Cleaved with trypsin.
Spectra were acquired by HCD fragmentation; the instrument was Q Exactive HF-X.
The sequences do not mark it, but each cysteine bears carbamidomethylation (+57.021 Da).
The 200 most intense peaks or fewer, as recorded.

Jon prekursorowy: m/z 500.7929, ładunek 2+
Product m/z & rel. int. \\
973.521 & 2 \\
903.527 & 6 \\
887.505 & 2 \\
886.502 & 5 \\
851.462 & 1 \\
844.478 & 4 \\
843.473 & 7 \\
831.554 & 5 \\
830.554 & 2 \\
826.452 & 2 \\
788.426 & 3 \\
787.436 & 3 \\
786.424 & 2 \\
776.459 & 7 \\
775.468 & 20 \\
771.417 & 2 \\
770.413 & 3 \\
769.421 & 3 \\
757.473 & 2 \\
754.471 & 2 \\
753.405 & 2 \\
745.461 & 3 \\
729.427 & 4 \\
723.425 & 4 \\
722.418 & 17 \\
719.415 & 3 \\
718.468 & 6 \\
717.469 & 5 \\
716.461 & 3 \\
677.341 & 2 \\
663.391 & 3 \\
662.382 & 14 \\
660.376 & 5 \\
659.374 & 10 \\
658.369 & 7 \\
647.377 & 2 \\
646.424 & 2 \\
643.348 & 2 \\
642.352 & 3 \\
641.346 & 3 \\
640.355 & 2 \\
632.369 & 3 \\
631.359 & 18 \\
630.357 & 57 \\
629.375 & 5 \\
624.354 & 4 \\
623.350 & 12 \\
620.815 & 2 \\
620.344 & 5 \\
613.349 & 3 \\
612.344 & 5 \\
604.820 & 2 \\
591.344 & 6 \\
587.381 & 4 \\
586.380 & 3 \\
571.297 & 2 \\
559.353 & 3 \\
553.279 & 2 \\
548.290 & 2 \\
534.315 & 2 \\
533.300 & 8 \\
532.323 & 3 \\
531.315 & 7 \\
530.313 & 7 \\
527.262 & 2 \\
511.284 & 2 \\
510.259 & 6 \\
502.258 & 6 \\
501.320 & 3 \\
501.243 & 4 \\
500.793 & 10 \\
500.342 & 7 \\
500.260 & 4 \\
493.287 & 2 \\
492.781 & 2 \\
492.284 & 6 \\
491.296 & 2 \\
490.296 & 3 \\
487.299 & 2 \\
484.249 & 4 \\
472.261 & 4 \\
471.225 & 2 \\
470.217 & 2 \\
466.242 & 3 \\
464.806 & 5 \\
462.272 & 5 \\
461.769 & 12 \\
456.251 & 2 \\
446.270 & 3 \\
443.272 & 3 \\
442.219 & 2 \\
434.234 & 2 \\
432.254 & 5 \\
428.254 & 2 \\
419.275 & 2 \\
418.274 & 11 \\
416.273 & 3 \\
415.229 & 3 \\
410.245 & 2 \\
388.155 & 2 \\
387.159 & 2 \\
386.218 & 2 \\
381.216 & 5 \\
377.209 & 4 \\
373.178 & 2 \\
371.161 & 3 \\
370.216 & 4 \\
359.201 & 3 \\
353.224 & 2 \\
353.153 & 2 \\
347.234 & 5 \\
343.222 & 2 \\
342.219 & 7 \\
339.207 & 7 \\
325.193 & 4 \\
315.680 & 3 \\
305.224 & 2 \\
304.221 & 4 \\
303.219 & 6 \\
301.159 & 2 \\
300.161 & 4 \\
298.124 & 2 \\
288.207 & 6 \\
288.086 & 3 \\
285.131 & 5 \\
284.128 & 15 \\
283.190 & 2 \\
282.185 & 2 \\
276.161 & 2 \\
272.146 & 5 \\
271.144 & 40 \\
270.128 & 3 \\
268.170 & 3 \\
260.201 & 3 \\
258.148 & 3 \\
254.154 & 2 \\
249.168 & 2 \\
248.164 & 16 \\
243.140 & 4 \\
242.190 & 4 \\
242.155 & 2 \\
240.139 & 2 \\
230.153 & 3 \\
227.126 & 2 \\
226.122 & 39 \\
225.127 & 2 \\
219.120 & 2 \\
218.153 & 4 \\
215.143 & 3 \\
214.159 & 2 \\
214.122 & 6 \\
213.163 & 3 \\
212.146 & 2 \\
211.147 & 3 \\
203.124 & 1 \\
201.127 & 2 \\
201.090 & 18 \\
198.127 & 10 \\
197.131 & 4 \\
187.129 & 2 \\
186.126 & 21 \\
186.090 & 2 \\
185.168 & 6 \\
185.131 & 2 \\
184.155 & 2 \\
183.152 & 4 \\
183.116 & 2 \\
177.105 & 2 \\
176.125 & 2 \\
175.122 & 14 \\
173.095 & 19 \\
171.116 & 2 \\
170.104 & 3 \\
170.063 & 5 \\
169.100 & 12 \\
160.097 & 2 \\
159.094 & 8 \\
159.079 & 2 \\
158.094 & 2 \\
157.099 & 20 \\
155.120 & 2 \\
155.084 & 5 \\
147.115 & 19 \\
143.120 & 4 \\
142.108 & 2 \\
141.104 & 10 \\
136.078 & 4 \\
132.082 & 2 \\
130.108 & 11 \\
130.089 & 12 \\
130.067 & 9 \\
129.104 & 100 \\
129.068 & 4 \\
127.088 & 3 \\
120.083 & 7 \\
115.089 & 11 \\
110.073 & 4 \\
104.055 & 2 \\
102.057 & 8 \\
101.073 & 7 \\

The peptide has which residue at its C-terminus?
K (lysine).

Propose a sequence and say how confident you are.
PQIATLETK (confidence 99%)

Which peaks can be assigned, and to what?
y1 +K: 147.115
y2 +T: 248.164
y3 +E: 377.209
y4 +L: 490.296
y5 +T: 591.344
y6 +A: 662.382
y7 +I: 775.468
y8 +Q: 903.527
b2 +PQ: 226.122
b3 +I: 339.207
b4 +A: 410.245
y1-H2O: 129.104
y1-NH3: 130.089
y2-H2O: 230.153
y3-H2O: 359.201
y8-NH3: 886.502
a2: 198.127
p-NH3²⁺: 492.284
p²⁺: 500.793
immonium Q: 101.073
immonium E: 102.057
y1-H2O M+1: 130.108
b2 M+1: 227.126
y2 M+1: 249.168
y4 M+1: 491.296
p-NH3²⁺ M+1: 492.781
p-NH3²⁺ M+2: 493.287
y6 M+1: 663.391
y8-NH3 M+1: 887.505

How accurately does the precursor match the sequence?
Against the calculated m/z of 500.7873, the error is +11.2 ppm.

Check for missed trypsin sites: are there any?
It has none.